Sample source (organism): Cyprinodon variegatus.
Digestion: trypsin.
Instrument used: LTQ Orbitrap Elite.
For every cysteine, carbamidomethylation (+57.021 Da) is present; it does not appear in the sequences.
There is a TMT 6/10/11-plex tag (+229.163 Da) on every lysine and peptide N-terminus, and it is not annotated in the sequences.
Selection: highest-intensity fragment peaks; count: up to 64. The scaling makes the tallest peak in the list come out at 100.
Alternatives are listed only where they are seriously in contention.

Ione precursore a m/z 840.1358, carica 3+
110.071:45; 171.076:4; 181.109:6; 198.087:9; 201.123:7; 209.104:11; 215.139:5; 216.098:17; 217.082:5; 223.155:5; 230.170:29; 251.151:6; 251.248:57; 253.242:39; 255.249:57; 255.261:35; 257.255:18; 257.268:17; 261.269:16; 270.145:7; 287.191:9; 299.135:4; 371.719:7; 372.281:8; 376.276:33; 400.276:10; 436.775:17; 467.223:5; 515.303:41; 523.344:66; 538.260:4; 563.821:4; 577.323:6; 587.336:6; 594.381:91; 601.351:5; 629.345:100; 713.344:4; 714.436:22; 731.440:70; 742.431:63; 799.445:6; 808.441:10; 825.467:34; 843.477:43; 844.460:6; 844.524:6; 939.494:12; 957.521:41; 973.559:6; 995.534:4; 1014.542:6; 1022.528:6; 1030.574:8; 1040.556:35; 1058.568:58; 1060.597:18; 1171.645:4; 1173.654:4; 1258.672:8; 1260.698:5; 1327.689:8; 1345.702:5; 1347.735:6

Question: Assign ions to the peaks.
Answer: {"376.276": "y1", "523.344": "y2", "594.381": "y3", "731.440": "y4", "844.524": "y5", "973.559": "y6", "1060.597": "y7", "1347.735": "y10", "287.191": "b1", "400.276": "b2", "515.303": "b3", "629.345": "b4", "742.431": "b5", "843.477": "b6", "957.521": "b7", "1058.568": "b8", "1171.645": "b9", "1258.672": "b10", "825.467": "b6-18", "1040.556": "b8-18", "372.281": "a2", "601.351": "a4", "714.436": "a5", "1030.574": "a8", "181.109": "int(HA-28)", "198.087": "int(TN-18)", "201.123": "int(LS)", "209.104": "int(HA)", "215.139": "int(LT)", "216.098": "int(TN)", "217.082": "int(SE)", "223.155": "int(LH-28)", "251.151": "int(LH)", "467.223": "int(SELH)", "110.071": "Imm-H", "230.170": "cleaved tag"}

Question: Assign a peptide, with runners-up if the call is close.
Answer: GIDNLTNTLSSLSELHAFK, secure, 99%

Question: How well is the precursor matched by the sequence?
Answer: Error in ppm: +0.4 (calculated m/z 840.1354).

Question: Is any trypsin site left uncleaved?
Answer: Zero.

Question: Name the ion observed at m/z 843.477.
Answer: The peak at m/z 843.477 belongs to b6, i.e. the first 6 residues (GIDNLT), charge 1+.